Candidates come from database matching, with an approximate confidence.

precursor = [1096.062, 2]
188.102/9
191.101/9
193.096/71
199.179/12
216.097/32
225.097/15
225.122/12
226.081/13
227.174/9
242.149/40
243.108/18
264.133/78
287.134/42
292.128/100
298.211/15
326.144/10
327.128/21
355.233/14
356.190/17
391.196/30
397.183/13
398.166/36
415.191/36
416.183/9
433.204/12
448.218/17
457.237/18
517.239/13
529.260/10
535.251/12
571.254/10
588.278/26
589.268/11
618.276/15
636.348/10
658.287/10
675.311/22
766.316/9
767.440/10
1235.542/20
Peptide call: [+57.0215]-YAVGSAC[+57.0215]IGGGQGIALIIQNTA
Est. probability: 40%
Peak identities: 191.101 is y2; 433.204 is y4; 292.128 is b2; 391.196 is b3; 448.218 is b4; 535.251 is b5; 766.316 is b7; 1235.542 is b13; 287.134 is y3-H2O; 415.191 is y4-H2O; 529.260 is y5-NH3; 517.239 is b5-H2O; 588.278 is b6-H2O; 193.096 is a1; 264.133 is a2; 188.102 is internal NT-CO; 199.179 is internal LI-CO; 216.097 is internal NT; 227.174 is internal LI; 242.149 is internal IQ; 243.108 is internal QN; 298.211 is internal IAL; 355.233 is internal IIQ; 356.190 is internal IQN; 457.237 is internal IQNT

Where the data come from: Experimental condition: genotype: wild type. Protease for the digest: trypsin. Fragmented by HCD.